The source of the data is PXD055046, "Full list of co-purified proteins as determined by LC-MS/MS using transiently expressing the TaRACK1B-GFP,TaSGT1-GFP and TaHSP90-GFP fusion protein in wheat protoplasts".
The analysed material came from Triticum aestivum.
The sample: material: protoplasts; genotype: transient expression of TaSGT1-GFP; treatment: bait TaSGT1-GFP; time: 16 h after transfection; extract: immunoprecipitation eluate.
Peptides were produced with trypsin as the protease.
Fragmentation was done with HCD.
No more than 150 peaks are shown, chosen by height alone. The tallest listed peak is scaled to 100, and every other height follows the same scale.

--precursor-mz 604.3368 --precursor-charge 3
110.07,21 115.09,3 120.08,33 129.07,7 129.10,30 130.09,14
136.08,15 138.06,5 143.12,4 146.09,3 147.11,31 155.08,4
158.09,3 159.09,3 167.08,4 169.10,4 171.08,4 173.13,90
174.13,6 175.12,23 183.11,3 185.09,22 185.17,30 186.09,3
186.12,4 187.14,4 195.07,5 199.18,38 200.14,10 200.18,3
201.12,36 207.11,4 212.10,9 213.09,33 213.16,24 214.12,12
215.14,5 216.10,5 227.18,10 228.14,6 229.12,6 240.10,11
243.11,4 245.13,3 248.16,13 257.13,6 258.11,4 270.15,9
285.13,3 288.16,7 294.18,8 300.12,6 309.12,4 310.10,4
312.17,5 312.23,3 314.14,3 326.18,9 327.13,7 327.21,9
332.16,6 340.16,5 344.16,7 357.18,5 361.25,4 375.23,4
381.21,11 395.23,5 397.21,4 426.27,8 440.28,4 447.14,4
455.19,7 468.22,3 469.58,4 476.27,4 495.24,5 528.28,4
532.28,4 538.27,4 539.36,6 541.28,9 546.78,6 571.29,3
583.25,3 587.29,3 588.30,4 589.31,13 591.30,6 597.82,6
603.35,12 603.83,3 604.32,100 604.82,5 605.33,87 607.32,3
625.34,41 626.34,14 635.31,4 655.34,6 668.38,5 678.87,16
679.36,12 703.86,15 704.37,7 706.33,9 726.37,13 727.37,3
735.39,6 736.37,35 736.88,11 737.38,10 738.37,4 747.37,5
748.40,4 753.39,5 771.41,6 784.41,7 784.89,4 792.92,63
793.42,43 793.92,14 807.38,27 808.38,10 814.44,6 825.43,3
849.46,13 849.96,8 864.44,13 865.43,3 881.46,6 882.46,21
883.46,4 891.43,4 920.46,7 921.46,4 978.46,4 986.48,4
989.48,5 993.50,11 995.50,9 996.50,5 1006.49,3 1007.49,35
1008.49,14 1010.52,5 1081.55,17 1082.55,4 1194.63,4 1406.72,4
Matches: {"LILDTIRGDQQHFVR": "75%"}
Fragment ions: y1 175.12, y6 814.44, y8 986.48, y11^2 678.87, y12^2 736.37, y13^2 792.92, y14^2 849.46, b2 227.18, y1-17 158.09, y13-17^2 784.41, a2 199.18, H immonium 110.07, F immonium 120.08, a2 13C 200.18, y11^2 13C 679.36, y12^2 13C 736.88, y12^2 13C2 737.38, y13^2 13C 793.42, y13^2 13C2 793.92, y14^2 13C 849.96
Likely interfering peptide: VLVNIEQQSPDIAQGVHGHFTK (4+), giving y1 147.11, b2 213.16, y2 248.16, b3 312.23, y3 395.23, b4 426.27, b5 539.36, y5 589.31, y6 726.37, y8 882.46, y9 1010.52, y10 1081.55, y13 1406.72